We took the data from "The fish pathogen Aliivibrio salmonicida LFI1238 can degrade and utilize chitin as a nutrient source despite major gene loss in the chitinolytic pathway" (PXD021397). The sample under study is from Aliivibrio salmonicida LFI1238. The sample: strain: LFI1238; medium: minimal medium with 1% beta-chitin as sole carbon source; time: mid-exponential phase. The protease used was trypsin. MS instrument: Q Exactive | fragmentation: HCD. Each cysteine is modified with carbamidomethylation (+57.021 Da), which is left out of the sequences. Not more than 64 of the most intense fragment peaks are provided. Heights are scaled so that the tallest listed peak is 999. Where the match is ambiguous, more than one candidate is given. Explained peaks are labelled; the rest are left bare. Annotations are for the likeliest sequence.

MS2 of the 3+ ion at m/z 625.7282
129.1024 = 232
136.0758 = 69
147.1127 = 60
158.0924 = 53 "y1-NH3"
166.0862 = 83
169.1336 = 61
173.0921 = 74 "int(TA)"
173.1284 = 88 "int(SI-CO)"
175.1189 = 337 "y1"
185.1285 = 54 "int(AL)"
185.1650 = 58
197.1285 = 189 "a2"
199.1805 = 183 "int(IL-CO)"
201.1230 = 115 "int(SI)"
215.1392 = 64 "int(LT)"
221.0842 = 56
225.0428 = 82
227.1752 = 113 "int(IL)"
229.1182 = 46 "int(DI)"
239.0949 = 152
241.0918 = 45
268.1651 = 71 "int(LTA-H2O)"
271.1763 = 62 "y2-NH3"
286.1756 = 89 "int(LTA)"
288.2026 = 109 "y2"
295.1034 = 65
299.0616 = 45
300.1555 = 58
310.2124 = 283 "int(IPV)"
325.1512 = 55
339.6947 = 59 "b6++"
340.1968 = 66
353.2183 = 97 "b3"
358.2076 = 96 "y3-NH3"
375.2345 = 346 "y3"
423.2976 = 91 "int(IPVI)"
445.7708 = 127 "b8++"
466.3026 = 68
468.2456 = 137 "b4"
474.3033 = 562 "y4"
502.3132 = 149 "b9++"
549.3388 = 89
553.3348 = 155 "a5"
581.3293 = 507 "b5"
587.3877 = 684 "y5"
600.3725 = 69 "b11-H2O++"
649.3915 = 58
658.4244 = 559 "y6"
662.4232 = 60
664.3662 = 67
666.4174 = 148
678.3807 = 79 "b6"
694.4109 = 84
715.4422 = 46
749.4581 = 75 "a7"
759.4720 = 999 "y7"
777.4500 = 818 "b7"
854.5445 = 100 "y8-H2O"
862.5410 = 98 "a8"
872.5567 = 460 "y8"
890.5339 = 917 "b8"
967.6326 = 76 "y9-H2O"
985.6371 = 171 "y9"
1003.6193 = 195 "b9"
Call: (pyro)-QIKDIPVILLTALVSIR, probability 0.99
Molecular formula: C88H155N21O23; Theoretical neutral mass: 1874.1605 Da; Precursor error: +1.2 ppm; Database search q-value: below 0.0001; From protein: Transcriptional regulator, response regulator (VSAL_II0650, B6ERS0); Location: 50-66; Species: Aliivibrio salmonicida; Precursor neutral mass: 1874.163 Da; Stretches of unproven order: Q1-K3